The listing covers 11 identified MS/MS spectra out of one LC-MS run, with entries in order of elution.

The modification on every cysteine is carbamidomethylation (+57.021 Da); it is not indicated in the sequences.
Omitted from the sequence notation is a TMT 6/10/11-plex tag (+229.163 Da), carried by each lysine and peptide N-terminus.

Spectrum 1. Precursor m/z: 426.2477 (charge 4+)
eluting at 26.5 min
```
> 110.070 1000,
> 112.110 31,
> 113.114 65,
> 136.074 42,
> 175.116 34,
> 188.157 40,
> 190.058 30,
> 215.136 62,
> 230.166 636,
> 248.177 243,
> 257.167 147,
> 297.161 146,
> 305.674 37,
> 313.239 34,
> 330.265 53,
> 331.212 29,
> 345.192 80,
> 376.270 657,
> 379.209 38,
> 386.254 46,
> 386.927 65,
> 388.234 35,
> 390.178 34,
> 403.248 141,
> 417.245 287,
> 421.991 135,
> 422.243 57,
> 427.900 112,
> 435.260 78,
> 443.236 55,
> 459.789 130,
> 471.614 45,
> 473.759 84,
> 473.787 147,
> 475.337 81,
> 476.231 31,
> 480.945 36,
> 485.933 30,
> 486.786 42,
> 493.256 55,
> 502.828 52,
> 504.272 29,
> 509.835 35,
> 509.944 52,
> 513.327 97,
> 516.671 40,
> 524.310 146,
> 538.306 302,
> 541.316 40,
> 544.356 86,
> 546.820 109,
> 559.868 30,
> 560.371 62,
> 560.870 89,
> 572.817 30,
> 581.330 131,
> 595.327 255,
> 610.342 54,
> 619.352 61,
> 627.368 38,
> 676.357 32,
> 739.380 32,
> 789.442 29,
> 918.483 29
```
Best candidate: DMKLENHK, 99%
Modified residues: only the fixed ones
Precursor mass error: -13.8 ppm
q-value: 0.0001
Species: Mus musculus
Measured neutral mass: 1700.962 Da
Assignments:
110.07: Imm-H
230.17: tag ion
257.17: y2++
305.67: y3-NH3++
345.19: b1
376.27: y1
417.25: b3++
421.99: precursor-NH3++++
422.24: precursor-NH3++++ iso1
473.79: b4++
476.23: b2
513.33: y2
538.31: b5++
595.33: b6++
610.34: y3-NH3
627.37: y3
739.38: y4-NH3

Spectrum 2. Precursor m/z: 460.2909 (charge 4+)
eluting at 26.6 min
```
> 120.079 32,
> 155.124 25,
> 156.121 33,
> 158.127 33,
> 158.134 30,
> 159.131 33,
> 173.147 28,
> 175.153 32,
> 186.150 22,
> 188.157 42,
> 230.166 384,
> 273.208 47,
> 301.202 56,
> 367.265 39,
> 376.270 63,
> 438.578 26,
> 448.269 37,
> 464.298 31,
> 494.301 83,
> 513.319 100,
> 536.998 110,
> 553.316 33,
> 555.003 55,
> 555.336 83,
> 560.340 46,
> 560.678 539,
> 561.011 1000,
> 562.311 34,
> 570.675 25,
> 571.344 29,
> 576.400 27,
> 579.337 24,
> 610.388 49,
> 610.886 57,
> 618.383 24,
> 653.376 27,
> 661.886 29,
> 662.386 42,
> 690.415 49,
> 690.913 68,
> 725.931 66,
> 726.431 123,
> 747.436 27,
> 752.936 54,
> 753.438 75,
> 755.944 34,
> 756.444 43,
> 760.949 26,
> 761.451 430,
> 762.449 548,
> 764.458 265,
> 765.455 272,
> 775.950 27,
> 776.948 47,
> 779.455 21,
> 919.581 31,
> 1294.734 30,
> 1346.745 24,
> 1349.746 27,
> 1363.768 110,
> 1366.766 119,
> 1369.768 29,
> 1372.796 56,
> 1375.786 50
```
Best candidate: AFNKGEKK, 90%
Modified residues: only the fixed ones
Precursor mass error: -13.7 ppm
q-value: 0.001
Species: Mus musculus
Measured neutral mass: 1837.134 Da
Assignments:
120.08: Imm-F
230.17: tag ion
273.21: a1
301.20: b1
367.27: y2++
376.27: y1
448.27: b2
464.30: y6+++
513.32: y7+++
553.32: b6++
562.31: b3

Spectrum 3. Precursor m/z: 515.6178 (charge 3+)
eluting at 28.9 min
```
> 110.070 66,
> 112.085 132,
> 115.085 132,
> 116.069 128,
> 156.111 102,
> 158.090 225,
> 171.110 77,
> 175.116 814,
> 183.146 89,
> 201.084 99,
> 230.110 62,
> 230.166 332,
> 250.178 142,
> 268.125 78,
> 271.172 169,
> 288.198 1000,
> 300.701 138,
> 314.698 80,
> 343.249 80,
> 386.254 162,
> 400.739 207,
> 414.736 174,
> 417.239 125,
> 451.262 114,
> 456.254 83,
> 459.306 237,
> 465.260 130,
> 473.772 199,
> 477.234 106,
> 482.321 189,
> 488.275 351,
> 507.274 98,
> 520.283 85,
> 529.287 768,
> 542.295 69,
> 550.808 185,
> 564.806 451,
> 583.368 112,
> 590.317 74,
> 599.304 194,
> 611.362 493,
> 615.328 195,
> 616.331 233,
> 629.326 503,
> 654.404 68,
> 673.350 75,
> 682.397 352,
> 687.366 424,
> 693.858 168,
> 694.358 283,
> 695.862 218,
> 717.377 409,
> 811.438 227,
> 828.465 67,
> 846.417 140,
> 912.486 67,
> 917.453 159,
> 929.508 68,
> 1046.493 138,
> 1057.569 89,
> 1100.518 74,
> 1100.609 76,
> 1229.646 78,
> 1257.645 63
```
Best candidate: LREAETQAEIR, 99%
Modified residues: only the fixed ones
Precursor mass error: -13.3 ppm
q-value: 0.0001
Species: Mus musculus
Measured neutral mass: 1543.832 Da
Assignments:
112.09: Imm-R-NH3
158.09: y1-NH3
175.12: y1
201.08: int. EA
230.11: int. TQ
230.17: tag ion
250.18: b2++
271.17: y2-NH3
288.20: y2
314.70: b3++
343.25: b1
414.74: b5++
417.24: y3
456.25: b6-H2O++
465.26: b6++
482.32: b2-NH3
488.28: y4
520.28: b7-H2O++
529.29: b7++
564.81: b8++
599.30: y5-NH3
611.36: b3-NH3
616.33: y5
629.33: b9++
682.40: b4-NH3
717.38: y6
811.44: b5-NH3
828.47: b5
846.42: y7
912.49: b6-NH3
917.45: y8
929.51: b6
1046.49: y9
1057.57: b7
1229.65: a9
1257.65: b9

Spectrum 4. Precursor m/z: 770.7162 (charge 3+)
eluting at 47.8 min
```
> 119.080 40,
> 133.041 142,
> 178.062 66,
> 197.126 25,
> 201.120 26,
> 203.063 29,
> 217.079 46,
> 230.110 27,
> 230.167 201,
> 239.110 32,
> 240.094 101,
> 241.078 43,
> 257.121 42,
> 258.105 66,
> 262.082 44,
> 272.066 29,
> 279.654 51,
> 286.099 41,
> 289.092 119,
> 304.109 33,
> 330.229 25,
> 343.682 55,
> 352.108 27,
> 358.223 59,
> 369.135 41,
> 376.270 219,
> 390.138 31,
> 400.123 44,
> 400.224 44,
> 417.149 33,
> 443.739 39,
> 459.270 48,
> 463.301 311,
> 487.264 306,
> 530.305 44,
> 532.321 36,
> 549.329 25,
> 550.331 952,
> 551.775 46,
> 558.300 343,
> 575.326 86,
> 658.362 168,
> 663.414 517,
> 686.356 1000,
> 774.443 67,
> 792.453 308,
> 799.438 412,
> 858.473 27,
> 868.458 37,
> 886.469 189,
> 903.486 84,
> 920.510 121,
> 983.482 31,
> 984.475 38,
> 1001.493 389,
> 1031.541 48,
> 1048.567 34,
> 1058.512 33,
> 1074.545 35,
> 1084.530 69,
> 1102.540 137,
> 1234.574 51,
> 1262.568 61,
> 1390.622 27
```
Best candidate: GAEAQLSDTCQQEISSK, 99%
Modified residues: only the fixed ones
Precursor mass error: -13.3 ppm
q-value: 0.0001
Species: Mus musculus
Measured neutral mass: 2309.127 Da
Assignments:
133.04: Imm-C(cam)
201.12: int. LS
203.06: int. SD
217.08: int. DT
230.11: int. QE-CO
230.17: tag ion
240.09: int. QE-H2O
257.12: int. QQ
258.11: int. QE
262.08: int. TC
286.10: int. SDT-H2O
289.09: int. CQ
304.11: int. SDT
330.23: a2
358.22: b2
376.27: y1
390.14: int. TCQ
417.15: int. CQQ
459.27: a3
463.30: y2
487.26: b3
530.31: a4
532.32: y3-H2O
550.33: y3
558.30: b4
658.36: a5
663.41: y4
686.36: b5
774.44: y5-H2O
792.45: y5
799.44: b6
858.47: a7
868.46: b7-H2O
886.47: b7
903.49: y6-NH3
920.51: y6
983.48: b8-H2O
984.48: b8-NH3
1001.49: b8
1031.54: y7-NH3
1048.57: y7
1074.55: a9
1084.53: b9-H2O
1102.54: b9
1234.57: a10
1262.57: b10
1390.62: b11

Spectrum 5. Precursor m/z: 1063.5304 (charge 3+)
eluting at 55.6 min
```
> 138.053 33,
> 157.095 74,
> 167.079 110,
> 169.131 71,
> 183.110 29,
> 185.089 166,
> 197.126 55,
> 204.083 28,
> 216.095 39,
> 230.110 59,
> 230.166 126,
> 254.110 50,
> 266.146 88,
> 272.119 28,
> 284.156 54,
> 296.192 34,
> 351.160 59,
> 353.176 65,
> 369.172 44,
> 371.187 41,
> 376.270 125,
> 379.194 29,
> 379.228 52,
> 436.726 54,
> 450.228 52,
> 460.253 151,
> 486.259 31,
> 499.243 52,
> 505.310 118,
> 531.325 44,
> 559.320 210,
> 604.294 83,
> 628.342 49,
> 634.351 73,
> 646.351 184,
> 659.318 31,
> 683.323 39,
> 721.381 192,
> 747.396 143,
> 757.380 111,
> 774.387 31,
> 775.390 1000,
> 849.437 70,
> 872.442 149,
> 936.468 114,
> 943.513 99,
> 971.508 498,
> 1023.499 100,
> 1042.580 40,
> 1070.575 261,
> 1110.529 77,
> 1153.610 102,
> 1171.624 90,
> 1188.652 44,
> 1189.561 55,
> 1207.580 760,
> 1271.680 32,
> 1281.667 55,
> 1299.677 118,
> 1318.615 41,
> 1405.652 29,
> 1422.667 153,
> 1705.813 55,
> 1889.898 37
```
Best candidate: TEVSEPVVTQPSPSVSQPSSSQSEEK, 99%
Modified residues: only the fixed ones
Precursor mass error: -13.9 ppm
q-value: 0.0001
Species: Mus musculus
Measured neutral mass: 3187.569 Da
Assignments:
157.10: int. PS-CO
167.08: int. PS-H2O
169.13: int. PV-CO
185.09: int. PS
197.13: int. PV
216.10: int. SQ
230.11: int. TQ
230.17: tag ion
254.11: int. SPS-H2O
266.15: int. PSV-H2O
272.12: int. SPS
284.16: int. PSV
296.19: int. PVV
369.17: int. PSPS
371.19: int. SPSV
376.27: y1
460.25: b2
499.24: int. PSVSQ
505.31: y2
531.33: a3
559.32: b3
604.29: y9++
628.34: b4-H2O
634.35: y3
646.35: b4
659.32: y10-H2O++
721.38: y4
747.40: a5
757.38: b5-H2O
775.39: b5
849.44: y5
872.44: b6
936.47: y6
943.51: a7
971.51: b7
1023.50: y7
1042.58: a8
1070.58: b8
1110.53: y8
1153.61: b9-H2O
1171.62: b9
1189.56: y9-H2O
1207.58: y9
1271.68: a10
1281.67: b10-H2O
1299.68: b10
1318.62: y10-NH3
1405.65: y11-NH3
1422.67: y11
1705.81: y14
1889.90: y16

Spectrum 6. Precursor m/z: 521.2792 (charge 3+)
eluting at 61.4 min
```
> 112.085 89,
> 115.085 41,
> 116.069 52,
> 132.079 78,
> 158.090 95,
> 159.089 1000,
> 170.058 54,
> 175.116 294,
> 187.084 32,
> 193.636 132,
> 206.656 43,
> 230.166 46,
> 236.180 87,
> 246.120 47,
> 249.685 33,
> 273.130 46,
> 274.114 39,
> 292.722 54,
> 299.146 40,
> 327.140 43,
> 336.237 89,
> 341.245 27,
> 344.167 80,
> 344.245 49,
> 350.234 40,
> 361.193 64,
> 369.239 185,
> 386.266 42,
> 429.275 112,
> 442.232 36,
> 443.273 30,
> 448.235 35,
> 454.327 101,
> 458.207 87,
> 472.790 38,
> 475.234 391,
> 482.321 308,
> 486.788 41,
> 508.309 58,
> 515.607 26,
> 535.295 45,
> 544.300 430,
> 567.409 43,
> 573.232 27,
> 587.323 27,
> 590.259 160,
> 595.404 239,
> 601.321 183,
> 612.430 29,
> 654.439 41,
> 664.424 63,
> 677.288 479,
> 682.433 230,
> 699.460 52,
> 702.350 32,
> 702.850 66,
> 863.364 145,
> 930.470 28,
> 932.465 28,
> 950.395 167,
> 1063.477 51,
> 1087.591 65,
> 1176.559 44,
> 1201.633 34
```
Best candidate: RLLSWSDNWR, 99%
Modified residues: only the fixed ones
Precursor mass error: -13.2 ppm
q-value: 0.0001
Species: Mus musculus
Measured neutral mass: 1560.816 Da
Assignments:
112.09: Imm-R-NH3
158.09: y1-NH3
159.09: Imm-W
175.12: y1
193.64: b1++
230.17: tag ion
246.12: int. SW-CO
274.11: int. SW
344.17: y2-NH3
350.23: b4++
361.19: y2
386.27: b1
443.27: b5++
458.21: y3-NH3
475.23: y3
482.32: b2-NH3
486.79: b6++
515.61: precursor-NH3+++
535.30: b7-H2O++
544.30: b7++
573.23: y4-NH3
590.26: y4
595.40: b3-NH3
601.32: b8++
612.43: b3
677.29: y5
682.43: b4-NH3
699.46: b4
863.36: y6
950.40: y7
1063.48: y8
1087.59: b7
1176.56: y9
1201.63: b8

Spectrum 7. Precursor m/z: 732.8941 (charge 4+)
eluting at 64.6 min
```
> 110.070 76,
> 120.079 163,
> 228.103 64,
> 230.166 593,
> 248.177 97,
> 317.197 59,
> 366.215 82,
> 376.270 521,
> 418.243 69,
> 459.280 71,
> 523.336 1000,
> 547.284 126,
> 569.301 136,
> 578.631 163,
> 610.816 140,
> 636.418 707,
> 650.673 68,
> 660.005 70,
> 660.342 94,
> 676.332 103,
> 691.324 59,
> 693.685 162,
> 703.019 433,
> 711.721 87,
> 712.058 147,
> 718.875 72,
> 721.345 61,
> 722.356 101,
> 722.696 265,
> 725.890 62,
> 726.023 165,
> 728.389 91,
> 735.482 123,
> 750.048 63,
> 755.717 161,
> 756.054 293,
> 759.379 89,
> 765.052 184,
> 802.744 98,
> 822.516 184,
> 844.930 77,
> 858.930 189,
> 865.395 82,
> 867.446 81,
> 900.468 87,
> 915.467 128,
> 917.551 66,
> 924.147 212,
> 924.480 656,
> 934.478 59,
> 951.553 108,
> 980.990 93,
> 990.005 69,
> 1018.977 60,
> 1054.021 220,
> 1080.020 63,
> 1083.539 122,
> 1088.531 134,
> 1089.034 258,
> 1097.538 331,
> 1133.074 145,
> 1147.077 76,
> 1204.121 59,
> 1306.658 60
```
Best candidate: STESSSGPKREEIMESVLFK, 99%
Modified residues: only the fixed ones
Precursor mass error: -14.0 ppm
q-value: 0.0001
Species: Mus musculus
Measured neutral mass: 2927.547 Da
Assignments:
120.08: Imm-F
230.17: tag ion
317.20: b1
376.27: y1
418.24: b2
523.34: y2
547.28: b3
578.63: b12+++
636.42: y3
660.01: b14+++
660.34: b14+++ iso1
703.02: b15+++
718.88: y10-NH3++
721.35: b5
728.39: precursor-H2O++++
735.48: y4
765.05: b17+++
802.74: b18+++
822.52: y5
858.93: b12-NH3++
865.40: b7
867.45: b12++
915.47: b13-NH3++
951.55: y6
980.99: b14-NH3++
1054.02: b15++
1088.53: b16-H2O++
1089.03: b16-NH3++
1097.54: b16++
1147.08: b17++

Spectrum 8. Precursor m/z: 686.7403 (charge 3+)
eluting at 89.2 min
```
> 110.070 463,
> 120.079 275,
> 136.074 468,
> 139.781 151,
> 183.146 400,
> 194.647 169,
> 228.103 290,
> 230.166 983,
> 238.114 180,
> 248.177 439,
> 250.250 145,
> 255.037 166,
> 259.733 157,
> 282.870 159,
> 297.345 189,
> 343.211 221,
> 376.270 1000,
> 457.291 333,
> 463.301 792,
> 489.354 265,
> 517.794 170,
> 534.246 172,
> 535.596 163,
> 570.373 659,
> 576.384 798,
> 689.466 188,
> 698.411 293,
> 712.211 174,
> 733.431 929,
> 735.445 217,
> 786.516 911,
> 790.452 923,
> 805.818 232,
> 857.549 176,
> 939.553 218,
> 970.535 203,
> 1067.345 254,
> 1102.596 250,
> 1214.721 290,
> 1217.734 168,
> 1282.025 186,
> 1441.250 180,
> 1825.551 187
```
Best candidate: VQLYGPTNVAPIISK, 99%
Modified residues: only the fixed ones
Precursor mass error: -14.6 ppm
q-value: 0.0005
Species: Mus musculus
Measured neutral mass: 2057.199 Da
Assignments:
136.07: Imm-Y
230.17: tag ion
376.27: y1
457.29: b2
463.30: y2
570.37: b3
576.38: y3
689.47: y4
733.43: b4
786.52: y5
790.45: b5
857.55: y6
970.54: b7-H2O
1102.60: b8

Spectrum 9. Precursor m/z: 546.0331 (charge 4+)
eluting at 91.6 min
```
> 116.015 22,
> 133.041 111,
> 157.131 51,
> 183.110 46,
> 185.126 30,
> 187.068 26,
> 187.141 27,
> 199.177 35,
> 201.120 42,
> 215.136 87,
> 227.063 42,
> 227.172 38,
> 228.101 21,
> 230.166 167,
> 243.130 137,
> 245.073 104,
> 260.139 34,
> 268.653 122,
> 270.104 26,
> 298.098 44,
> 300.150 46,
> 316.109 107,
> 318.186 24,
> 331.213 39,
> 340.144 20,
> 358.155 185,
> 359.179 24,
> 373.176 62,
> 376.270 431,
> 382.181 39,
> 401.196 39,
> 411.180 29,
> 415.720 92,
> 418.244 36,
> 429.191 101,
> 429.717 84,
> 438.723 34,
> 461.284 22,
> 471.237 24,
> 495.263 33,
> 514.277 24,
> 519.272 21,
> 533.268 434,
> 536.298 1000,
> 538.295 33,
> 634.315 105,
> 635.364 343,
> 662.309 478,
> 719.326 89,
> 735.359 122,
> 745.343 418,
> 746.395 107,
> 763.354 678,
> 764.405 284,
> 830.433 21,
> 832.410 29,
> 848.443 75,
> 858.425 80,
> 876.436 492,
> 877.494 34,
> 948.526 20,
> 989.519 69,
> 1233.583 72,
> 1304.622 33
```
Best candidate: TSDETLLEDAIEVCK, 99%
Modified residues: only the fixed ones
Precursor mass error: -11.7 ppm
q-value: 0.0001
Species: Mus musculus
Measured neutral mass: 2180.103 Da
Assignments:
133.04: Imm-C(cam)
157.13: int. AI-CO
185.13: int. AI
187.07: int. DA
187.14: int. TL-CO
199.18: int. LL-CO
215.14: int. TL
227.06: int. DE-H2O
227.17: int. LL
230.17: tag ion
243.13: int. LE
245.07: int. DE
260.14: y2-NH3++
268.65: y2++
298.10: int. EDA-H2O
300.15: int. DAI
316.11: int. EDA
318.19: y3++
331.21: b1
340.14: int. LED-H2O
358.16: int. LED
376.27: y1
418.24: b2
429.19: int. LEDA
471.24: int. LLED
519.27: y2-NH3
533.27: b3
536.30: y2
634.32: a4
635.36: y3
662.31: b4
735.36: a5
745.34: b5-H2O
746.40: y4-H2O
763.35: b5
764.41: y4
848.44: a6
858.43: b6-H2O
876.44: b6
877.49: y5
948.53: y6
989.52: b7
1233.58: b9
1304.62: b10

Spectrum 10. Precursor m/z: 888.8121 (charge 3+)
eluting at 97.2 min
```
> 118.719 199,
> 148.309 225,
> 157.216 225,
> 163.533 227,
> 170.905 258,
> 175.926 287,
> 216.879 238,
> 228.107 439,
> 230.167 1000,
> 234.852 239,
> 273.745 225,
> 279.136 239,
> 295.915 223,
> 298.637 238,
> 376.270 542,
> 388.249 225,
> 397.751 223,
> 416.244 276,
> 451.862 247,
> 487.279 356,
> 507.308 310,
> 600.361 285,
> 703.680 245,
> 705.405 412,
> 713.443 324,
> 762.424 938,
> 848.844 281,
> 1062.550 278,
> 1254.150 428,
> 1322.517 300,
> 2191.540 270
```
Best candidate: WAILQRDFSISGGELGPTMK, 90%
Modified residues: only the fixed ones
Precursor mass error: -13.7 ppm
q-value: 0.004
Species: Mus musculus
Measured neutral mass: 2663.414 Da
Assignments:
230.17: tag ion
376.27: y1
388.25: a1
416.24: b1
487.28: b2
507.31: y2
600.36: b3
705.41: y4
713.44: b4
762.42: y5

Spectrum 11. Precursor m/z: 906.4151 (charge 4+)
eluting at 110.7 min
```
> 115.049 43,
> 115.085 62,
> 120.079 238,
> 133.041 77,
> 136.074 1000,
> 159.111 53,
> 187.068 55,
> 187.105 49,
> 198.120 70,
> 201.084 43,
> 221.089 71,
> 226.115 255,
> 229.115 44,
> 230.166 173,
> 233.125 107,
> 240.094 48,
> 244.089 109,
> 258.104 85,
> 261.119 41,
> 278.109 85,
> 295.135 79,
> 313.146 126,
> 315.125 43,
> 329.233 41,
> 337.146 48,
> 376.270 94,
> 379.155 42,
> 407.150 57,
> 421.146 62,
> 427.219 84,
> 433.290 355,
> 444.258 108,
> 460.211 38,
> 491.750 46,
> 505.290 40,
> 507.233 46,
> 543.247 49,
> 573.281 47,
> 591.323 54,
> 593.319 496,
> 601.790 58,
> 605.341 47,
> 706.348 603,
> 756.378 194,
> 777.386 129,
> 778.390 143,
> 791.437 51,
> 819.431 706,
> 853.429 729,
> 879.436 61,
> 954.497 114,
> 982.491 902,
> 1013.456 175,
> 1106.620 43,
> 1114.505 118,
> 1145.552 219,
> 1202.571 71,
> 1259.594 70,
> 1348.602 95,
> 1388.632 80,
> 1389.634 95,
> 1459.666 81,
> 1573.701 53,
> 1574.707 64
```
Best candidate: VDFDLYYGGEAFSVEQPQSFTCPYCGK, 99%
Modified residues: only the fixed ones
Precursor mass error: -14.5 ppm
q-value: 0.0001
Species: Mus musculus
Measured neutral mass: 3621.631 Da
Assignments:
115.05: int. GG
120.08: Imm-F
133.04: Imm-C(cam)
136.07: Imm-Y
159.11: int. SV-CO
187.07: int. GE
187.11: int. SV
198.12: int. QP-CO
201.08: int. EA
221.09: int. YG
226.12: int. QP
229.12: int. DL
230.17: tag ion
233.13: int. PY-CO
240.09: int. EQ-H2O
244.09: int. GGE
258.10: int. EQ
261.12: int. PY
278.11: int. YGG
295.14: int. PQS-H2O
313.15: int. PQS
315.13: int. GGEA
329.23: b1
376.27: y1
407.15: int. YGGE
421.15: int. CPY
427.22: y5++
433.29: y2
444.26: b2
460.21: int. PQSF
507.23: y6++
591.32: b3
593.32: y3
706.35: b4
756.38: y4
791.44: a5
819.43: b5
853.43: y5
954.50: a6
982.49: b6
1013.46: y6
1114.51: y7
1145.55: b7
1202.57: b8
1259.59: b9
1348.60: y9
1388.63: b10
1389.63: b10 iso1
1459.67: b11
1573.70: y11
1574.71: y11 iso1

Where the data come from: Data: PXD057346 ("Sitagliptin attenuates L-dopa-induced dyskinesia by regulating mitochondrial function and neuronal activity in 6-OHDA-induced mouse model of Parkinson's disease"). The sample was obtained from Mus musculus. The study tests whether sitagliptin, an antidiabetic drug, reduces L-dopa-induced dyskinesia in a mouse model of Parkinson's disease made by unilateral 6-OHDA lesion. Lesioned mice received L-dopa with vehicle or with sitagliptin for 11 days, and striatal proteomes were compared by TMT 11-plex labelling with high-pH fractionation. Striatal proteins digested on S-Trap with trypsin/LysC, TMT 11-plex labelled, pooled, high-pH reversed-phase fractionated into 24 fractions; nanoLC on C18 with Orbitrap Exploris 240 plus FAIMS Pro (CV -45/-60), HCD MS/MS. Sample details: run type: fraction series; material: striatum; mixed conditions: vehicle + L-dopa and sitagliptin + L-dopa; fraction: fraction 01. Digestion enzyme: trypsin. Acquisition: HCD on Orbitrap Exploris 240.